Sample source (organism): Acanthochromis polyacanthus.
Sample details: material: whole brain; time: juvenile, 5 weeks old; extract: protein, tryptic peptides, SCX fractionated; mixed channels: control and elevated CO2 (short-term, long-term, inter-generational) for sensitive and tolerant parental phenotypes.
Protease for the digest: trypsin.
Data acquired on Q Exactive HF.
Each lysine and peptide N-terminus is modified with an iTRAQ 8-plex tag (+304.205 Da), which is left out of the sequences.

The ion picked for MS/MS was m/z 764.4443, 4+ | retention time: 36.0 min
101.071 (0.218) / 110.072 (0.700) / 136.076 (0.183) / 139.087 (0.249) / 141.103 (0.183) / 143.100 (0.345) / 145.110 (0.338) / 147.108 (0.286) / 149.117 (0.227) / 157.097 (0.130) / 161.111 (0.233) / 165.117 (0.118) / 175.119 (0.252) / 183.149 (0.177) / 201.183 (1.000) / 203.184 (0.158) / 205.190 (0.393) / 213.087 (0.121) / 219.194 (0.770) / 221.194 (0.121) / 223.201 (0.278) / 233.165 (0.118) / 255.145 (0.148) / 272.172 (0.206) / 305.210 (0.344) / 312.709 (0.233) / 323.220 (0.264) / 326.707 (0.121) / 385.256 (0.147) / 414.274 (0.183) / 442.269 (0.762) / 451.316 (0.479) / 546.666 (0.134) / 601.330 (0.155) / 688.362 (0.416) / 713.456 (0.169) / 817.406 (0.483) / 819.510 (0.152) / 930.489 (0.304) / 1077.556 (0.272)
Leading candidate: HPILLKDPDVLQFLESSELPR (prob. 99%)
PTMs: only the fixed ones | Formula: C126[13C]14H228N34[15N]2O39 | Theoretical neutral mass: 3053.7375 Da | Residues whose order the peaks leave open: P2-I3, L4-D7, P8-D9, V10-Q12, S17-E18
What each peak is: 442.269 b1, 110.072 imm. H, 817.406 y7, 688.362 y6, 305.210 intact tag, 930.489 y8, 1077.556 y9, 175.119 y1, 101.071 imm. Q, 272.172 y2, 414.274 a1, 713.456 b7^2, 601.330 y5, 255.145 y2-NH3, 385.256 y3, 546.666 b9^3, 326.707 b3^2